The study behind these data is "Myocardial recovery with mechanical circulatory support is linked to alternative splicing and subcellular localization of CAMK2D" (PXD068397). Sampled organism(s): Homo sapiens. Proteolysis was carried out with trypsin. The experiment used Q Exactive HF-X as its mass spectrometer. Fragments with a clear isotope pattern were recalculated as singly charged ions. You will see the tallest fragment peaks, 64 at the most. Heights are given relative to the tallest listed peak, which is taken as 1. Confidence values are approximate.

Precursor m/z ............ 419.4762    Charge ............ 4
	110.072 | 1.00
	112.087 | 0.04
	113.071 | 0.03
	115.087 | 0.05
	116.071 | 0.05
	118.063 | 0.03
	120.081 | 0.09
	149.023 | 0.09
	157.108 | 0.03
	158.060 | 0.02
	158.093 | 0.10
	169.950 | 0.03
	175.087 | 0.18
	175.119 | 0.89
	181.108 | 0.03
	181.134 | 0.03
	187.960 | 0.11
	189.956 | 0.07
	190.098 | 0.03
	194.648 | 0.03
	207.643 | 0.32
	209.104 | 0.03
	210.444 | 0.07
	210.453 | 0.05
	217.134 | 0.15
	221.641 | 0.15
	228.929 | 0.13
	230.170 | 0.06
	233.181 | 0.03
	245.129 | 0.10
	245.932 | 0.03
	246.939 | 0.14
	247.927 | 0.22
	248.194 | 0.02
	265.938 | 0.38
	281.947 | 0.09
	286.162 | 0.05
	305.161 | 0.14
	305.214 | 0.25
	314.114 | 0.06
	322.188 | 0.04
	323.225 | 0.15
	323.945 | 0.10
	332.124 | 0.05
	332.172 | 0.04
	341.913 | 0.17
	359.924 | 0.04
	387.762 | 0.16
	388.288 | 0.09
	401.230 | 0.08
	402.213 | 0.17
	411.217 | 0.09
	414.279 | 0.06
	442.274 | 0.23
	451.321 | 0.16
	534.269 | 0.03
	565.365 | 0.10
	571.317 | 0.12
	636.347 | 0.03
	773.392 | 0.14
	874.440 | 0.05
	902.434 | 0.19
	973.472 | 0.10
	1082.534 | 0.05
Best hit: [+304.2071]-HEW[+15.9949]EAHNK[+304.2071], probability 0.90
PTMs: a TMTpro tag on the N-terminus, oxidation on W3 and a TMTpro tag on K8
Chemical formula: C62[13C]14H113N17[15N]4O21
Precursor error: -0.8 ppm
From protein: Spectrin beta chain, non-erythrocytic 1 (SPTBN1, Q01082)
Location: 2208-2215
Taxon: Homo sapiens
Neutral mass: 1673.876 Da
Peak annotations:
imm. H: 110.07
b1^2: 221.64
b2^2: 286.16
cleaved tag: 305.21
a1: 414.28
b1: 442.27
y1: 451.32
y2: 565.37
b2: 571.32
b3: 773.39
a4: 874.44
b4: 902.43
b5: 973.47